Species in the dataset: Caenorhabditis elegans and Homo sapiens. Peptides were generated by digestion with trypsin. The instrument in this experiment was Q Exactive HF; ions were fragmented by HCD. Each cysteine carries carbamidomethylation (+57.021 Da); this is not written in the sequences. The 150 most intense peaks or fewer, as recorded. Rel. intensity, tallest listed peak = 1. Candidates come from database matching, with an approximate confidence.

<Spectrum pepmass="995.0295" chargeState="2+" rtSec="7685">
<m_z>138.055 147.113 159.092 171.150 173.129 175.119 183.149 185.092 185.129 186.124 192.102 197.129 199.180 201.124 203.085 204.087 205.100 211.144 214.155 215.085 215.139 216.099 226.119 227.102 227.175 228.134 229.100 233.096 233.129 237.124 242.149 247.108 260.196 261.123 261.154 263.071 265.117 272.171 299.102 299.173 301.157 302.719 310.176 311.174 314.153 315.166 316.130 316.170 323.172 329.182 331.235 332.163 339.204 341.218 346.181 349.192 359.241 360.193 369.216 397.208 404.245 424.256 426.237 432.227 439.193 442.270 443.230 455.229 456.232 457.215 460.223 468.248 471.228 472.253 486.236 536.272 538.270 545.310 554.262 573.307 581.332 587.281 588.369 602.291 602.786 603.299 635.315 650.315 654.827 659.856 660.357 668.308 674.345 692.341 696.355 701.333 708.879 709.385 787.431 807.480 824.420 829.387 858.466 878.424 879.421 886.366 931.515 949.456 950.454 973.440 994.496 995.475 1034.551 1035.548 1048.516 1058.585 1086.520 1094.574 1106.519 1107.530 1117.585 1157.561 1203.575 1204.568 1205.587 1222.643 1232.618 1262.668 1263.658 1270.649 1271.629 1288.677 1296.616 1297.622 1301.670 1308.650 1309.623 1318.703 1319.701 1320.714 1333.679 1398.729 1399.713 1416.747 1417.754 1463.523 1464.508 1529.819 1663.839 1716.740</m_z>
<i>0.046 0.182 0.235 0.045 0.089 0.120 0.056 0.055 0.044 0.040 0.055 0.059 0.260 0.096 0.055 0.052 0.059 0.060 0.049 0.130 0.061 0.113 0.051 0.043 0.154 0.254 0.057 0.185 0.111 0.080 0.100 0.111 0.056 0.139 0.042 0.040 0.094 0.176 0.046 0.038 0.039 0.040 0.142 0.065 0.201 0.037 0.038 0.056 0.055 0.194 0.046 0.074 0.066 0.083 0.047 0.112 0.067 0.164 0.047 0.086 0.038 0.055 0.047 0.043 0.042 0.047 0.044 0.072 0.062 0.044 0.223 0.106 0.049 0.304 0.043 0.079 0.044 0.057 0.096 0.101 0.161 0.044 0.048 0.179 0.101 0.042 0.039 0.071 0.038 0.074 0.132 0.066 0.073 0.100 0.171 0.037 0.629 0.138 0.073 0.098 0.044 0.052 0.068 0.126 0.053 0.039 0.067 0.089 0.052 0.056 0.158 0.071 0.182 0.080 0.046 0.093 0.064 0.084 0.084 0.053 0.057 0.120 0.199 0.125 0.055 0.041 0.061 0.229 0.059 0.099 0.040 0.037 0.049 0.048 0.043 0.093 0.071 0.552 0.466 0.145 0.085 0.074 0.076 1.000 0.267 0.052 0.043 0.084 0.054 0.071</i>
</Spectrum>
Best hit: MTVQLPPQYTNQGSLALK [99%]
PTMs: none
Mass error: +2.2 ppm
Share of listed intensity explained: 30%
Cleavages seen: 12 of 17
Protein: Transthyretin-like family protein (ttr-50, G5EE48)
What each peak is: y1 at 147.113 | a2 at 205.100 | b2-H2O at 215.085 | b2 at 233.096 | y2 at 260.196 | int TVQ-H2O at 311.174 | b3-H2O at 314.153 | int PPQ at 323.172 | int TVQ at 329.182 | y3 at 331.235 | b3 at 332.163 | int QLP at 339.204 | int VQL at 341.218 | a4 at 432.227 | b4 at 460.223 | int PPQY at 486.236 | a5 at 545.310 | b5 at 573.307 | int PPQYT at 587.281 | y6 at 588.369 | y12(2+) at 660.357 | y13(2+) at 708.879 | y13(2+) iso1 at 709.385 | y9 at 931.515 | y10 at 1094.574 | y11 at 1222.643 | y12-H2O at 1301.670 | y13-H2O at 1398.729 | y13-NH3 at 1399.713 | y13 at 1416.747 | y13 iso1 at 1417.754 | y14 at 1529.819